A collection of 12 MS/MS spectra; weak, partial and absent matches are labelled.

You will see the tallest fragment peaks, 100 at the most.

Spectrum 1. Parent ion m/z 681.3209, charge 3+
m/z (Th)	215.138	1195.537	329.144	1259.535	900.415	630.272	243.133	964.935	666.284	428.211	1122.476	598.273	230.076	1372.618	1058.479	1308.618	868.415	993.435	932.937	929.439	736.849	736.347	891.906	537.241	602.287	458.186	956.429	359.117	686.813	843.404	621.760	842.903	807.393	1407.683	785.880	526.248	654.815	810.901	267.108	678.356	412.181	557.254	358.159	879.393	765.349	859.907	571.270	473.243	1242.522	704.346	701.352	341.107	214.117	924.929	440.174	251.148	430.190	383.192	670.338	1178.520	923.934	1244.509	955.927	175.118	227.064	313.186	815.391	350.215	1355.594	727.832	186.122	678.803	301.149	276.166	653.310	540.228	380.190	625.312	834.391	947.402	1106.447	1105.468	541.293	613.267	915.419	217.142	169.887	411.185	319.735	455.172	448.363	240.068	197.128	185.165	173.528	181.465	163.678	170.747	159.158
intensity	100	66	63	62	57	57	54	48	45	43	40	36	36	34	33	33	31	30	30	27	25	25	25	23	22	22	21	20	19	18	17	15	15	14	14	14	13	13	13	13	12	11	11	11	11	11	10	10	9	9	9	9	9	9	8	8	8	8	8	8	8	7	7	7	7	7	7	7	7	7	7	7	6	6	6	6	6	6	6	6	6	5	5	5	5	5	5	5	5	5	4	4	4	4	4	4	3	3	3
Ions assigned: 175.118 y1, 186.122 int. NV-CO, 214.117 int. NV, 215.138 a2, 230.076 int. DN, 243.133 b2, 251.148 int. IH, 267.108 int. HE, 276.166 y2, 313.186 int. NVV, 329.144 int. DNV, 341.107 int. EDN-H2O, 350.215 int. VIH, 358.159 b3, 359.117 int. EDN, 380.190 int. IHE, 428.211 int. DNVV, 455.172 b4-NH3, 458.186 int. EDNV, 473.243 y4-CH4SO, 537.241 y4, 571.270 b5, 598.273 y10-CH4SO++, 602.287 y5-CH4SO, 621.760 y10-NH3++, 630.272 y10++, 653.310 b6-NH3, 654.815 y11-CH4SO++, 666.284 y5, 670.338 b6, 686.813 y11++, 701.352 y6-CH4SO, 704.346 y12-CH4SO++, 727.832 y12-NH3++, 736.347 y12++, 736.849 y12++ isotope, 765.349 y6, 785.880 y13++, 810.901 y14-CH4SO++, 815.391 y7-CH4SO, 834.391 y14-NH3++, 842.903 y14++, 843.404 y14++ isotope, 868.415 y15-CH4SO++, 879.393 y7, 891.906 y15-NH3++, 900.415 y15++, 929.439 y8-CH4SO, 932.937 y16-CH4SO++, 955.927 y16-H2O++, 956.429 y16-NH3++, 964.935 y16++, 993.435 y8, 1058.479 y9-CH4SO, 1122.476 y9, 1195.537 y10-CH4SO, 1259.535 y10, 1308.618 y11-CH4SO, 1355.594 y11-NH3, 1372.618 y11, 1407.683 y12-CH4SO
Sequence: IEDNVVIHENNVENM(ox)TR
Confidence in the match: high
Not ruled out: n/a
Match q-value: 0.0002 | Order not fixed by the main ion series: N14-M15

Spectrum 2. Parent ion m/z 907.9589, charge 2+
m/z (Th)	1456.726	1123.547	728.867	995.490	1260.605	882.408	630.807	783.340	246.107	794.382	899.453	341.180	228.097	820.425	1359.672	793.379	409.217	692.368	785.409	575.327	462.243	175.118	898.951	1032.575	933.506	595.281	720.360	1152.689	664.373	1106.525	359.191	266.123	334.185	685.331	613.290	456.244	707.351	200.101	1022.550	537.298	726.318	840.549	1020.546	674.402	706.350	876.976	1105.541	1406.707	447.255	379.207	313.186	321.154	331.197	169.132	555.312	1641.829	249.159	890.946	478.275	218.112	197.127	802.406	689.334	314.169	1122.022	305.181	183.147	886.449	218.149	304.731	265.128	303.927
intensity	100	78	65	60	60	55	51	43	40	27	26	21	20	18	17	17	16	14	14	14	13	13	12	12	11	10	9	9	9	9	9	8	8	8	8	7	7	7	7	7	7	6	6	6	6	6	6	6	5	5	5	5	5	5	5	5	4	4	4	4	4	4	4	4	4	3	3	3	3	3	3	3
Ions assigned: 169.132 int. PV-CO, 175.118 y1, 197.127 int. PV, 218.112 a3, 228.097 b3-H2O, 246.107 b3, 266.123 int. HQ, 321.154 y2-NH3, 331.197 a4, 334.185 int. PVH, 341.180 b4-H2O, 359.191 b4, 379.207 int. HQI, 409.217 y3, 456.244 b5, 462.243 int. PVHQ, 478.275 int. VHQI, 537.298 b6-H2O, 555.312 b6, 575.327 int. PVHQI, 595.281 y5, 630.807 y11++, 664.373 a7, 692.368 b7, 720.360 y13-NH3++, 726.318 y6, 728.867 y13++, 783.340 y7, 785.409 y14++, 820.425 b8, 882.408 y8, 898.951 p-H2O++, 899.453 p-NH3++, 933.506 b9, 995.490 y9, 1032.575 b10, 1105.541 y10-H2O, 1106.525 y10-NH3, 1123.547 y10, 1260.605 y11, 1359.672 y12, 1406.707 b14, 1456.726 y13
Sequence: SGTLPVHQIVGMGEAYR
Confidence in the match: high
Not ruled out: n/a
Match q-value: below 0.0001 | Order not fixed by the main ion series: S1-T3, G13-E14, A15-Y16

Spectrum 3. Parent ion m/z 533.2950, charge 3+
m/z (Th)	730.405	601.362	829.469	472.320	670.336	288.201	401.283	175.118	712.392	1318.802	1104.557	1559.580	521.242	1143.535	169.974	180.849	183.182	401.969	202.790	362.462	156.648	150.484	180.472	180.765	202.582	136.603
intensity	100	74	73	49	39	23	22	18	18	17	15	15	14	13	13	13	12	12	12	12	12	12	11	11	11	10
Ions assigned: 175.118 y1, 288.201 y2, 401.283 y3, 472.320 y4, 601.362 y5, 670.336 b7, 712.392 y6-H2O, 730.405 y6, 829.469 y7
Sequence: IGLAADEVVEEALLR
Confidence in the match: high
Not ruled out: n/a
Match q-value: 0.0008 | Order not fixed by the main ion series: I1-E7

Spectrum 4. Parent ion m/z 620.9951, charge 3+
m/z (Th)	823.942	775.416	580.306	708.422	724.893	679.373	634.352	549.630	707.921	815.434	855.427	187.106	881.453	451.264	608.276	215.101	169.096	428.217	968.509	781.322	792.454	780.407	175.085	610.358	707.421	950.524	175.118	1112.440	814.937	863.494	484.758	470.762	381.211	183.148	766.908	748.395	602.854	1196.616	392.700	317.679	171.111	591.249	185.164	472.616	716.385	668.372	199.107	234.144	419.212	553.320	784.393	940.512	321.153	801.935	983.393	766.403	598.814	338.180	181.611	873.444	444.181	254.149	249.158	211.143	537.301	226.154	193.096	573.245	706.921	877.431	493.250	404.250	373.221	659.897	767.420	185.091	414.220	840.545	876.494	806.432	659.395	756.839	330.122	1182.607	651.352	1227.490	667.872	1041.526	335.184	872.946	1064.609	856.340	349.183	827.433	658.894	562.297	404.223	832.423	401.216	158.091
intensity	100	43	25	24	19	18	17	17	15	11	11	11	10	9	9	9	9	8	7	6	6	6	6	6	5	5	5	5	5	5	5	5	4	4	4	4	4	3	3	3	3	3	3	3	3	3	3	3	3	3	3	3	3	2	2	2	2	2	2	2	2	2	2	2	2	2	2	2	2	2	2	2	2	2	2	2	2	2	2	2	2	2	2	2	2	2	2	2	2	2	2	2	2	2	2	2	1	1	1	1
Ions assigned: 158.091 y1-NH3, 171.111 int. PT-CO, 175.118 y1, 187.106 a2, 199.107 int. PT, 215.101 b2, 321.153 y2-NH3, 338.180 y2, 451.264 y3, 549.630 y14+++, 562.297 y4-H2O, 580.306 y4, 610.358 y10++, 667.872 y11++, 679.373 y5, 716.385 y12-NH3++, 724.893 y12++, 766.403 y13-H2O++, 766.908 y13-NH3++, 775.416 y13++, 792.454 y6, 814.937 y14-H2O++, 815.434 y14-NH3++, 823.942 y14++, 863.494 y7, 872.946 y15-NH3++, 873.444 y15-NH3++ isotope, 881.453 y15++, 950.524 y8, 1182.607 b11
Sequence: VDPTNDRLSALVEIYR
Confidence in the match: high
Not ruled out: n/a
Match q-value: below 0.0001 | Order not fixed by the main ion series: R7-L8

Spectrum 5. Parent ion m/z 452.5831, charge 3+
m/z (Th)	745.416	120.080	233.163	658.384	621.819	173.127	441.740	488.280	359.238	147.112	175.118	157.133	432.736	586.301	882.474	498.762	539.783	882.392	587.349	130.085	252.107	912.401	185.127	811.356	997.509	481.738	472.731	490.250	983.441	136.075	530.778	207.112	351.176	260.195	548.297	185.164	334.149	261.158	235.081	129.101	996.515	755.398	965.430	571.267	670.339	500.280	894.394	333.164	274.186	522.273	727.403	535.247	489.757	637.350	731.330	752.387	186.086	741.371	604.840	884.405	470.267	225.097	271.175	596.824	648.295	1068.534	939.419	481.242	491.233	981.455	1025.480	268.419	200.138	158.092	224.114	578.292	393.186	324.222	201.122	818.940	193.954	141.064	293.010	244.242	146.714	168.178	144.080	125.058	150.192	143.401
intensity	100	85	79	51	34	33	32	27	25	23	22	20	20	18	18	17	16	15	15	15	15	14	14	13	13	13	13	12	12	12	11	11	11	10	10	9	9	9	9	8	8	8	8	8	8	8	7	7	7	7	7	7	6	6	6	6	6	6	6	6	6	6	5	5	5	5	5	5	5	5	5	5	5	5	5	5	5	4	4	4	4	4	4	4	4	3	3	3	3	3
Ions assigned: 120.080 immonium F, 157.133 int. AL-CO, 158.092 y1-NH3, 175.118 y1, 185.127 int. AL, 224.114 int. NH-CO, 225.097 int. HS, 233.163 a2, 252.107 int. NH, 261.158 b2, 271.175 y2-NH3, 351.176 int. VNH, 359.238 y3, 432.736 y8-H2O++, 441.740 y8++, 470.267 y4-H2O, 488.280 y4, 489.757 y9-H2O++, 490.250 b9-H2O++, 498.762 y9++, 539.783 y10-NH3++, 548.297 y10++, 587.349 y5, 604.840 y11++, 658.384 y6, 727.403 y7-H2O, 745.416 y7, 882.474 y8, 996.515 y9, 997.509 b9, 1068.534 b10
Sequence: FIVNHSAVEALR
Confidence in the match: high
Not ruled out: n/a
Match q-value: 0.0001 | Order not fixed by the main ion series: none

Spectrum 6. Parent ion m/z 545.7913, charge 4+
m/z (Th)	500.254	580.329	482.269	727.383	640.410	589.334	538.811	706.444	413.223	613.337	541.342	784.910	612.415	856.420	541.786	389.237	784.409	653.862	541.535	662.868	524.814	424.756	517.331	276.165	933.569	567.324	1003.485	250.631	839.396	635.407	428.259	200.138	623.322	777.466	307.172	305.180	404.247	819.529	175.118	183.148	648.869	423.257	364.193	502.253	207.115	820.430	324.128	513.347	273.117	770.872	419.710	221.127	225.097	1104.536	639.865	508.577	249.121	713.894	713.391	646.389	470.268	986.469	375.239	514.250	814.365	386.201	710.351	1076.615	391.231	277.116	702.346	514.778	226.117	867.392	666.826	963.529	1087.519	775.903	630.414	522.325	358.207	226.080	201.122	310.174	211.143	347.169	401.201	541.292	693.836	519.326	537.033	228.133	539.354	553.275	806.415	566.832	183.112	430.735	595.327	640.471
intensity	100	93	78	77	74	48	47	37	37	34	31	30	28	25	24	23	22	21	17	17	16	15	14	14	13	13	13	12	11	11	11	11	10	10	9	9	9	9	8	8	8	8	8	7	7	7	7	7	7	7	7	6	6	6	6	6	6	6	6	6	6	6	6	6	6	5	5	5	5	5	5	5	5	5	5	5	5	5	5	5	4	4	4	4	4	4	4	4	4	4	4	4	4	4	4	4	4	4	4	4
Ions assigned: 175.118 y1, 183.112 int. LS-H2O, 200.138 int. NL-CO, 201.122 int. LS, 207.115 y3++, 221.127 int. TF-CO, 225.097 int. SH, 228.133 int. NL, 249.121 int. TF, 250.631 y4++, 276.165 y2, 277.116 int. FE, 307.172 y5++, 324.128 int. HAD, 364.193 y6++, 389.237 b7++, 401.201 int. ADLT, 413.223 y3, 419.710 y7-H2O++, 424.756 b8++, 428.259 b4, 482.269 b9++, 500.254 y4, 502.253 y8++, 513.347 a5, 514.250 y13+++, 538.811 b10++, 541.292 p-H2O++++, 541.342 b5, 541.535 p-NH3++++, 541.786 p-NH3++++ isotope, 580.329 b11-H2O++, 589.334 b11++, 595.327 y5-H2O, 612.415 a6, 613.337 y5, 640.410 b6, 653.862 b12-H2O++, 662.868 b12++, 666.826 y11++, 693.836 y12-NH3++, 702.346 y12++, 710.351 y6-NH3, 727.383 y6, 770.872 y13++, 775.903 b14-NH3++, 777.466 b7, 784.409 b14++, 784.910 b14++ isotope, 839.396 y7-NH3, 856.420 y7, 963.529 b9, 986.469 y8-NH3, 1003.485 y8, 1076.615 b10, 1087.519 y9-NH3, 1104.536 y9
Sequence: RGTLLVHADLTFENLSHTR
Confidence in the match: high
Not ruled out: n/a
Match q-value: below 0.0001 | Order not fixed by the main ion series: R1-L4

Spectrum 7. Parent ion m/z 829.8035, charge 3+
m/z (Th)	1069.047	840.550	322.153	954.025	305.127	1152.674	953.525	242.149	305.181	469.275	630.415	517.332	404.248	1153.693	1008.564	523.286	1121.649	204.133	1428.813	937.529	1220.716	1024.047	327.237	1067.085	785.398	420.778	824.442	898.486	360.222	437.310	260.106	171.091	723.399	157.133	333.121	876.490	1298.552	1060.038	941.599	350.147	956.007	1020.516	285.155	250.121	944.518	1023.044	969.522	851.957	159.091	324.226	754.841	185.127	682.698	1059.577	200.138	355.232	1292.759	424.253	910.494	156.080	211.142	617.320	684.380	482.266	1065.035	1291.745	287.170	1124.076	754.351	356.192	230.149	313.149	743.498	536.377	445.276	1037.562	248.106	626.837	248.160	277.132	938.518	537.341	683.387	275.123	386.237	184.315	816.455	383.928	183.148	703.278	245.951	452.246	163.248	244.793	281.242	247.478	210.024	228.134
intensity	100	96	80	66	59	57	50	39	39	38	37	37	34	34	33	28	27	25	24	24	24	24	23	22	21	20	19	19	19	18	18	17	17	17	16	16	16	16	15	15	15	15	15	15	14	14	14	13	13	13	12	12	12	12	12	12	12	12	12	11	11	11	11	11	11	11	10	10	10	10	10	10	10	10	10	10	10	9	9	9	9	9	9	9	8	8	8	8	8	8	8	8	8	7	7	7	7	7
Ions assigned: 157.133 a2, 185.127 b2, 204.133 y2, 242.149 b3, 285.155 int. GIN, 327.237 a4, 355.232 b4, 356.192 int. AGIN, 360.222 y4, 452.246 b5-NH3, 469.275 b5, 523.286 y5, 723.399 y7, 824.442 y8, 937.529 y9, 944.518 y18-H2O++, 953.525 y18++, 954.025 y18++ isotope, 1008.564 y10, 1059.577 b10, 1067.085 y20++, 1121.649 y11, 1220.716 y12, 1291.745 y13, 1292.759 y13 isotope, 1428.813 y14
Sequence: IAGINIPDHKHAVIALTSIYGVGK
Confidence in the match: high
Not ruled out: n/a
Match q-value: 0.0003 | Order not fixed by the main ion series: I1-A2, P7-K10, S18-I19, G21-V22, G23-K24

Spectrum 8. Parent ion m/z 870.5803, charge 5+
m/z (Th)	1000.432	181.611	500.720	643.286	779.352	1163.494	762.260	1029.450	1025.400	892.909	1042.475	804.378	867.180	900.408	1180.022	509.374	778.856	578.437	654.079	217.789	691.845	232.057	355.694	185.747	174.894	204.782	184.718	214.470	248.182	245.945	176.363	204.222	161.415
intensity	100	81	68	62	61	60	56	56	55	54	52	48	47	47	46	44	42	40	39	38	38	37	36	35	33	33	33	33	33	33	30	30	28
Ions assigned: 500.720 b8++, 643.286 b5, 778.856 y13++, 779.352 y13++ isotope, 867.180 p-NH3^5, 892.909 y15++, 1000.432 b8, 1163.494 b9
Sequence: YDNHLLEDYTEEEFKQM(ox)DTFIDHDRDM(ox)TFSYAAVK
Confidence in the match: low
Not ruled out: n/a

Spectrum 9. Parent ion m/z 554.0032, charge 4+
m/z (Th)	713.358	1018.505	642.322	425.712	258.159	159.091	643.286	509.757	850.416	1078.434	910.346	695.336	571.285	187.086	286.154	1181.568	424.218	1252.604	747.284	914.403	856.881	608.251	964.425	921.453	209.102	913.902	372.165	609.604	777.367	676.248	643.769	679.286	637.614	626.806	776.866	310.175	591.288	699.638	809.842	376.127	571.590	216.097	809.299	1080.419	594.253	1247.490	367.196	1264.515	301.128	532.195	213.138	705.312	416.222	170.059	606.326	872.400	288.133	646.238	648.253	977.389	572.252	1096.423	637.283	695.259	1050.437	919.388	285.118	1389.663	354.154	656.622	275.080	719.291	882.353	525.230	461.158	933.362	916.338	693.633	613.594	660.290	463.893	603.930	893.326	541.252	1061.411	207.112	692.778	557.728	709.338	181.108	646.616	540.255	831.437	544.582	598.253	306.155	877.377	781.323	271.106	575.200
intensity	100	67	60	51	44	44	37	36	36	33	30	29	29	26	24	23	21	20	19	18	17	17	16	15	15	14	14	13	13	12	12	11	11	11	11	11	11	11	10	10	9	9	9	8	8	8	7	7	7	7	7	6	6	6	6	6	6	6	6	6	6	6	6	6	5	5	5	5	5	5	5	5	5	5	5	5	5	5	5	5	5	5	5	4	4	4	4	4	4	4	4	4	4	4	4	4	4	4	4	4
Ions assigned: 159.091 immonium W, 181.108 int. HA-CO, 209.102 int. HA, 216.097 int. TN, 258.159 a2, 275.080 int. NC(cam), 286.154 b2, 288.133 int. WT, 301.128 int. YH, 306.155 int. PAH, 310.175 y2, 367.196 y3, 372.165 int. YHA, 376.127 int. TNC(cam), 424.218 y4, 425.712 y8++, 461.158 int. C(cam)YH, 463.893 y13+++, 509.757 y10++, 532.195 int. C(cam)YHA, 571.285 y5, 571.590 y15+++, 575.200 int. NC(cam)YH, 591.288 y11++, 598.253 b9++, 609.604 y16+++, 626.806 y12++, 642.322 y6, 643.286 y17+++, 695.336 y13++, 705.312 y18+++, 713.358 y7, 776.866 y14++, 777.367 y14++ isotope, 850.416 y8, 856.881 y15++, 913.902 y16++, 914.403 y16++ isotope, 921.453 y9, 964.425 y17++, 1018.505 y10, 1181.568 y11, 1252.604 y12, 1389.663 y13
Sequence: VWTNC(cam)YHAYPAHAAFGGYK
Confidence in the match: high
Not ruled out: n/a
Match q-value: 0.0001 | Order not fixed by the main ion series: Y18-K19

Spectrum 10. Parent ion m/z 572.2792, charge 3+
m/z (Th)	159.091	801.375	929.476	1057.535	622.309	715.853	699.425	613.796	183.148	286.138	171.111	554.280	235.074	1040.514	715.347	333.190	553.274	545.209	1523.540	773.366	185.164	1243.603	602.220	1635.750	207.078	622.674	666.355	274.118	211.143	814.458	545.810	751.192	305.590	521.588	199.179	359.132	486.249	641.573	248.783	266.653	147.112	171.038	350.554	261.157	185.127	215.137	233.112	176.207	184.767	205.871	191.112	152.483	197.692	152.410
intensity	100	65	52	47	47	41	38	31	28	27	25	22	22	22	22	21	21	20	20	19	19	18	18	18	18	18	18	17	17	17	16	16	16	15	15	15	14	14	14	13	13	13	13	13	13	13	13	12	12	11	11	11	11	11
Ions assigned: 159.091 immonium W, 171.111 b2, 286.138 b3, 359.132 int. GDW, 545.209 int. GDWW, 613.796 y9-NH3++, 622.309 y9++, 699.425 y5, 715.347 y10++, 801.375 y12++, 814.458 y6, 929.476 y7, 1040.514 y8-NH3, 1057.535 y8, 1243.603 y9
Sequence: LGDWWQDDKPWLR
Confidence in the match: high
Not ruled out: n/a
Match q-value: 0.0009 | Order not fixed by the main ion series: K9-R13

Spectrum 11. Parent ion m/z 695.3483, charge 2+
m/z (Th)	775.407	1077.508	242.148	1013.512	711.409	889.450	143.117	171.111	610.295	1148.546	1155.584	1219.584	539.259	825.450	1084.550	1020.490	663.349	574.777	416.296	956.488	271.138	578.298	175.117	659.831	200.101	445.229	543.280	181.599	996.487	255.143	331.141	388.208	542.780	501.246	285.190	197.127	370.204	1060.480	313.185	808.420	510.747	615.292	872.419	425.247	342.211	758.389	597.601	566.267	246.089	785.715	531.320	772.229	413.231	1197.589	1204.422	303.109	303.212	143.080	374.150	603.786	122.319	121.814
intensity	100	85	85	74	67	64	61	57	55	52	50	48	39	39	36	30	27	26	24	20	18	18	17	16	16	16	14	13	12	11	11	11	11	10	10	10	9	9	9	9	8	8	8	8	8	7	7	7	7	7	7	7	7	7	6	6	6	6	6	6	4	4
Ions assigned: 143.080 int. AA, 143.117 a2, 171.111 b2, 175.117 y1, 200.101 int. AAG, 242.148 b3, 246.089 int. MN, 285.190 a4, 303.109 int. GMN, 303.212 y2, 313.185 b4, 331.141 int. AAGM, 342.211 a5, 370.204 b5, 374.150 int. AGMN, 388.208 y6++, 413.231 y7-CH4SO++, 416.296 y3, 445.229 y7++, 501.246 b6, 510.747 y8++, 531.320 y4, 539.259 y9++, 542.780 y10-CH4SO++, 543.280 y10-CH4SO++ isotope, 566.267 y10-NH3++, 574.777 y10++, 578.298 y11-CH4SO++, 610.295 y11++, 615.292 b7, 659.831 y12++, 663.349 p-CH4SO++, 711.409 y6-CH4SO, 758.389 y6-NH3, 775.407 y6, 825.450 y7-CH4SO, 872.419 y7-NH3, 889.450 y7, 956.488 y8-CH4SO, 1013.512 y9-CH4SO, 1020.490 y8, 1060.480 y9-NH3, 1077.508 y9, 1084.550 y10-CH4SO, 1148.546 y10, 1155.584 y11-CH4SO, 1219.584 y11
Sequence: AVAAGMNPM(ox)DLKR
Confidence in the match: high
Not ruled out: n/a
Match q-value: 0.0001 | Order not fixed by the main ion series: P8-M9

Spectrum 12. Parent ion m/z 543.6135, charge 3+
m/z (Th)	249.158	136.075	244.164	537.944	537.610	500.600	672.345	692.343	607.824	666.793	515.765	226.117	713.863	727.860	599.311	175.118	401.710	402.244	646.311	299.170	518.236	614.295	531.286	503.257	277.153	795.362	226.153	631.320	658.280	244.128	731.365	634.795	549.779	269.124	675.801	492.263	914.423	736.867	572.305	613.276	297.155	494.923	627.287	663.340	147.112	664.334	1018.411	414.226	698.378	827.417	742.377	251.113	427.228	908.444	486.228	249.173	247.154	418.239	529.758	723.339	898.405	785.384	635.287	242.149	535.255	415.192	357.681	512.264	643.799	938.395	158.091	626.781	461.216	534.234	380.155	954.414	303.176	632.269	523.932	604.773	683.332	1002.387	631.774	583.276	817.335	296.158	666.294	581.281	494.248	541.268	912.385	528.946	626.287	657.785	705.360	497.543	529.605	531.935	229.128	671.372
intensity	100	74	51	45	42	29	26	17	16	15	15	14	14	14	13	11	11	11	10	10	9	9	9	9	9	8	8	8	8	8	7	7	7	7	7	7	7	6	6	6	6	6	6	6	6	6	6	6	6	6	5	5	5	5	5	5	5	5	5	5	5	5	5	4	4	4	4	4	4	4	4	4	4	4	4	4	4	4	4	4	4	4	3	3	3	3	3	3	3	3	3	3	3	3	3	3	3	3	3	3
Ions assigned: 158.091 y1-NH3, 175.118 y1, 229.128 y2-NH3, 269.124 b2-NH3, 303.176 y3, 401.710 y7++, 402.244 y4, 415.192 b3, 486.228 b4, 492.263 b8++, 500.600 y13+++, 515.765 y9++, 531.286 y5, 537.610 p-H2O+++, 537.944 p-H2O+++ isotope, 541.268 b9-NH3++, 549.779 b9++, 572.305 y10++, 599.311 b5, 607.824 y11++, 614.295 b10++, 646.311 y6, 663.340 y12-H2O++, 672.345 y12++, 683.332 b12-H2O++, 692.343 b12++, 698.378 b6, 727.860 b13++, 785.384 y7-NH3, 827.417 b7, 914.423 y8-NH3
Sequence: EREAIVERDEVGAR
Confidence in the match: high
Not ruled out: n/a
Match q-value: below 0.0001 | Order not fixed by the main ion series: none

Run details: enzyme=trypsin. Measured on Orbitrap Fusion Lumos (HCD).